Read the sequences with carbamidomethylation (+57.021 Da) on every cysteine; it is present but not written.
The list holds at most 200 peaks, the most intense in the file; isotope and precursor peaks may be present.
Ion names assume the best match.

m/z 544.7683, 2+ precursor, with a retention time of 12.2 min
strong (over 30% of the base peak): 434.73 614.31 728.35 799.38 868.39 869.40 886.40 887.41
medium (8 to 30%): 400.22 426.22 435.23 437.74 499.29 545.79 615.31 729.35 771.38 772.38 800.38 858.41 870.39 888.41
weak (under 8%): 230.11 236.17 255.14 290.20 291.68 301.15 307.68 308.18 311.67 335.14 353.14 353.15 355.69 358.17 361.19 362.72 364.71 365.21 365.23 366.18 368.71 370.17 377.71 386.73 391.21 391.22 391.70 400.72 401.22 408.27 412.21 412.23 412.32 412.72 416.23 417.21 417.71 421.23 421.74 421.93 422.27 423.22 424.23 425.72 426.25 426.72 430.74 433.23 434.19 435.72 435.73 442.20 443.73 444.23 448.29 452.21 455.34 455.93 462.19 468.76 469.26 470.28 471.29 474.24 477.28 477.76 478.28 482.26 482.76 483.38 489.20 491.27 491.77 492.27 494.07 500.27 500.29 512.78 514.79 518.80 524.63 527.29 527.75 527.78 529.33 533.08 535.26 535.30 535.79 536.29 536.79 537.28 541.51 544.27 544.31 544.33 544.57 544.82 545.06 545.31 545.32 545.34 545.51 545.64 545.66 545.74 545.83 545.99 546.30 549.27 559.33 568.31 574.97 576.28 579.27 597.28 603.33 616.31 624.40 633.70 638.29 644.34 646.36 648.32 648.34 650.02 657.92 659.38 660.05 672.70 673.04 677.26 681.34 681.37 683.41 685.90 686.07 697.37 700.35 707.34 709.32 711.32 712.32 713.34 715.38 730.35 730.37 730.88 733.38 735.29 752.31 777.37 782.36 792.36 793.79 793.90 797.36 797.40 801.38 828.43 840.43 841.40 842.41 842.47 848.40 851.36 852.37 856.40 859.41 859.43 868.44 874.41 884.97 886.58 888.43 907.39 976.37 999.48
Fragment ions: 290.20 is y3, 400.22 is b3, 471.29 is a4, 482.26 is b4-NH3, 499.29 is b4, 500.27 is b4+i, 597.28 is b5-NH3, 614.31 is b5, 615.31 is b5+i, 728.35 is b6, 729.35 is b6+i, 771.38 is a7, 799.38 is b7, 800.38 is b7+i, 858.41 is a8, 868.39 is b8-H2O, 886.40 is b8, 999.48 is b9
Top hit: RQDVDNASLA (confidence 99%)
Monoisotopic mass: 1087.5258 Da
Precursor error: -3.4 ppm
Intensity explained: 44%
Backbone bonds with an ion: 7 of 9
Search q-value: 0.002
Protein match: Vimentin (VIM, P08670)
Species: Homo sapiens
Measured neutral mass: 1087.522 Da
Peptide ends: one end was not made by the enzyme

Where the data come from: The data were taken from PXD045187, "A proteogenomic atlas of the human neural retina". In terms of species, the sample is from Homo sapiens. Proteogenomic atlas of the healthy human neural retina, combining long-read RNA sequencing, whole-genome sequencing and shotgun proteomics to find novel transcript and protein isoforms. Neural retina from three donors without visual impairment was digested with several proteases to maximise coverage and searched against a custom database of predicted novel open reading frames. Conditions of this sample: material: neural retina; clinical group: healthy (no visual impairment). Proteolysis: chymotrypsin. The instrument in this experiment was timsTOF Pro 2. The fragment scans are low resolution (about ±0.5 m/z).